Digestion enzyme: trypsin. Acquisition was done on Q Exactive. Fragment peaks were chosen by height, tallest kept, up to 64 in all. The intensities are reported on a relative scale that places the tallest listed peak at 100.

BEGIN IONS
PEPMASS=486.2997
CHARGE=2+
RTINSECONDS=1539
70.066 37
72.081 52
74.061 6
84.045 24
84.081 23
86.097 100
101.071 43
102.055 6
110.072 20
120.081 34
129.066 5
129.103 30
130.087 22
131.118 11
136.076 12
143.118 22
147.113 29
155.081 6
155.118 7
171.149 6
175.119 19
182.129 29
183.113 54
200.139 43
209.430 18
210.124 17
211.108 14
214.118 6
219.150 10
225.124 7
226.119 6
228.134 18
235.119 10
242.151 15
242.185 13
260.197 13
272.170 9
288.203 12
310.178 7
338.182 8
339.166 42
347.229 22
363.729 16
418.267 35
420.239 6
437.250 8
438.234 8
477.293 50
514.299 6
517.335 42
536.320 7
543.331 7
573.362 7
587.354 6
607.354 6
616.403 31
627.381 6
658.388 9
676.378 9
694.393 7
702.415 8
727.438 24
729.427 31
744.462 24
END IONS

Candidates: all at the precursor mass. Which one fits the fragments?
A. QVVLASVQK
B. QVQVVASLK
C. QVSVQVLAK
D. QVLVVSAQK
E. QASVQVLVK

Selected: B, QVQVVASLK.

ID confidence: very strong, 99%
Interpreted peaks:
| m/z | ion |
|---|---|
| 147.113 | y1 |
| 260.197 | y2 |
| 347.229 | y3 |
| 418.267 | y4 |
| 517.335 | y5 |
| 616.403 | y6 |
| 744.462 | y7 |
| 228.134 | b2 |
| 129.103 | y1-H2O |
| 130.087 | y1-NH3 |
| 242.185 | y2-H2O |
| 727.438 | y7-NH3 |
| 363.729 | y7-H2O^2+ |
| 210.124 | b2-H2O |
| 211.108 | b2-NH3 |
| 338.182 | b3-H2O |
| 339.166 | b3-NH3 |
| 437.250 | b4-H2O |
| 438.234 | b4-NH3 |
| 536.320 | b5-H2O |
| 607.354 | b6-H2O |
| 694.393 | b7-H2O |
| 101.071 | a1 |
| 200.139 | a2 |
| 477.293 | precursor-H2O^2+ |
| 72.081 | immonium V |
| 84.045 | immonium Q-NH3 |
| 84.081 | immonium K-NH3 |
| 86.097 | immonium L/I |